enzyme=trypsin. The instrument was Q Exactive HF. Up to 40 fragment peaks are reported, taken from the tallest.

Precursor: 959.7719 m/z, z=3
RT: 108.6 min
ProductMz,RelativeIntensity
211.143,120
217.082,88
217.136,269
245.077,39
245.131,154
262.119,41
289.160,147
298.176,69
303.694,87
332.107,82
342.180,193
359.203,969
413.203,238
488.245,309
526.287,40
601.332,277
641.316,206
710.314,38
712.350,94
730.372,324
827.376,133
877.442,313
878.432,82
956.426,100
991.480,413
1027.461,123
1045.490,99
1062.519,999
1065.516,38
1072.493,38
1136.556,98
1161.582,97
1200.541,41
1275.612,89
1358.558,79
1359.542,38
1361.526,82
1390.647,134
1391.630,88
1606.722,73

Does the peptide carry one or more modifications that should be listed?
No modification to report.

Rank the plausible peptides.
MLPISDLDADEASEDNVANFELEPSR [99%]

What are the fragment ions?
ion	m/z
y9	1062.519
y3	359.203
y8	991.480
y6	730.372
y7	877.442
y4	488.245
y5	601.332
a2	217.136
internal PISD	413.203
internal PISDLD	641.316
b3	342.180
b2	245.131
y12	1390.647
internal LP	211.143
y9-NH3	1045.490
y10	1161.582
y6-H2O	712.350
y11	1275.612
internal SE	217.082
internal SED	332.107
y14	1606.722
internal PIS	298.176
internal NF	262.119
b11	1200.541
internal PISDL	526.287
internal DE	245.077

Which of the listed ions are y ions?
y3, y4, y5, y6, y7, y8, y9, y10, y11, y12 and y14.